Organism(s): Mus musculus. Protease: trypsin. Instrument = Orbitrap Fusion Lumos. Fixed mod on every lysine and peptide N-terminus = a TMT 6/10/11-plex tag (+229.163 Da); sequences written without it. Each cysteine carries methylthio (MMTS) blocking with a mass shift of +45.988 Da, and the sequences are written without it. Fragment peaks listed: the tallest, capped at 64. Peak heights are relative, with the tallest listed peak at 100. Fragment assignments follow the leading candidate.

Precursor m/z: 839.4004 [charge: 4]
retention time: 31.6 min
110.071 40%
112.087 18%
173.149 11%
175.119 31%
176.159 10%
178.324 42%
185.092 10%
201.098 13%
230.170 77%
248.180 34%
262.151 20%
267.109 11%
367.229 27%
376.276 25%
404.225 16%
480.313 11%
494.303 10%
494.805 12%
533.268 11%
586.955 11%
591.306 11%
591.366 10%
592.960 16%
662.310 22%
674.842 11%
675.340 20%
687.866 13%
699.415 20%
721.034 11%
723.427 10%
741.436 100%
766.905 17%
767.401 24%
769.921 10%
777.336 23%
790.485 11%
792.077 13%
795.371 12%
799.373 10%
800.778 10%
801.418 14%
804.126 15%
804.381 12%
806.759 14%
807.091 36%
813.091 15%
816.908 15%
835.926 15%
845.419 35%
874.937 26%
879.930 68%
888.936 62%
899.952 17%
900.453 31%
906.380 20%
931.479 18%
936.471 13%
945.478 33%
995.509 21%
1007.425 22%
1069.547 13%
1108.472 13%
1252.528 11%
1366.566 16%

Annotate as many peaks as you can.
- 175.119: y1
- 404.225: y3
- 533.268: y4
- 662.310: y5
- 777.336: y6
- 906.380: y7
- 1007.425: y8
- 1108.472: y9
- 1252.528: y11
- 1366.566: y12
- 494.303: b4²⁺
- 687.866: b7²⁺
- 816.908: b9²⁺
- 845.419: b10²⁺
- 888.936: b11²⁺
- 592.960: b11³⁺
- 945.478: b12²⁺
- 879.930: b11-H2O²⁺
- 936.471: b12-H2O²⁺
- 112.087: R-NH3 immonium
- 230.170: cleaved tag
- 494.805: b4²⁺+i

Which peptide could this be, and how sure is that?
KREDEEEEEGSIVNGSTTEDEEQTR
Confidence in the match: almost certain, 99%
Other contenders: -

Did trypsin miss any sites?
The chain stayed uncut after K1 and R2, which makes 2.